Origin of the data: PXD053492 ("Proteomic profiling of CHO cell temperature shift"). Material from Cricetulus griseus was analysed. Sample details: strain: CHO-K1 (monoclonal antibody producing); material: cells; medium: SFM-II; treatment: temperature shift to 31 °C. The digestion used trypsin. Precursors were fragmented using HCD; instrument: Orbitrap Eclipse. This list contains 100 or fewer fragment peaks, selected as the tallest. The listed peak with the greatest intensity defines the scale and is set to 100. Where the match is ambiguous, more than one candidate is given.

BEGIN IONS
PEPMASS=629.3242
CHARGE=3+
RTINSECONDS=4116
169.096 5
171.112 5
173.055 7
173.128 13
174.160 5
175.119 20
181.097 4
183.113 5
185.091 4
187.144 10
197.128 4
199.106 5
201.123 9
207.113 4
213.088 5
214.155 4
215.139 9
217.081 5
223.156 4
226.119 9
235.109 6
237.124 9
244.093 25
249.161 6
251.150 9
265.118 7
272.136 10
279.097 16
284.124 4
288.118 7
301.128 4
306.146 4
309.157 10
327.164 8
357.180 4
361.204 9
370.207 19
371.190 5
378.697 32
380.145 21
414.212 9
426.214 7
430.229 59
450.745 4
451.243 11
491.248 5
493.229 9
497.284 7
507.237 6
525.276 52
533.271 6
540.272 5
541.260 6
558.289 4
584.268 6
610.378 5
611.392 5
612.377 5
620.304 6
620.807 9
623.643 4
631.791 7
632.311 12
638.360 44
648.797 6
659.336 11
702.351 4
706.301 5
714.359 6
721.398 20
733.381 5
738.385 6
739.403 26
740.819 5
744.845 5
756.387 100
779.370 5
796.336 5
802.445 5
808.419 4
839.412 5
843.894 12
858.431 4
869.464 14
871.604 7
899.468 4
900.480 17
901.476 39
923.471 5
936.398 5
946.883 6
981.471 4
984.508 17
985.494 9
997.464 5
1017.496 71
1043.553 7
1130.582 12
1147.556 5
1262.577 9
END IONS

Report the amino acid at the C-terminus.
Residue: lysine (K).

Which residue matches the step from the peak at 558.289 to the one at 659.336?
The observed gap, 101.047, agrees with the residue mass of threonine (T), 101.048.

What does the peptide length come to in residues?
Number of residues: 17.

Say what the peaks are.
| m/z | ion |
|---|---|
| 430.229 | y4 |
| 558.289 | y5 +Q |
| 659.336 | y6 +T |
| 756.387 | y7 +P |
| 378.697 | y7 2+ |
| 869.464 | y8 +L |
| 984.508 | y9 +D |
| 1147.556 | y10 +Y |
| 272.136 | b2 +RD |
| 426.214 | b4 +PG |
| 525.276 | b5 +V |
| 638.360 | b6 +I |
| 739.403 | b7 +T |
| 370.207 | b7 2+ |
| 1017.496 | b9 +YD |
| 1130.582 | b10 +L |
| 540.272 | y5-H2O |
| 541.260 | y5-NH3 |
| 738.385 | y7-H2O |
| 721.398 | b7-H2O |
| 361.204 | b7-H2O 2+ |
| 497.284 | a5 |
| 623.643 | precursor-NH3 3+ |
| 171.112 | internal-PT-CO |
| 181.097 | internal-PT-H2O |
| 185.091 | internal-DP-CO |
| 187.144 | internal-IT-CO |
| 197.128 | internal-IT-H2O |
| 199.106 | internal-PT |
| 213.088 | internal-DP |
| 215.139 | internal-IT |
| 226.119 | internal-QP |
| 237.124 | internal-TY-CO |
| 265.118 | internal-TY |
| 279.097 | internal-YD |
| 284.124 | internal-PGE |
| 309.157 | internal-PTQ-H2O |
| 327.164 | internal-PTQ |
| 380.145 | internal-TYD |
| 493.229 | internal-ITYD |

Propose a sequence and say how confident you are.
  RDPGVITYDLPTQPGEK | 0.99

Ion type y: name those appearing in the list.
y4, y5, y6, y7, y8, y9 and y10.

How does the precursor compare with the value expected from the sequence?
-3.9 ppm, based on a calculated m/z of 629.3267.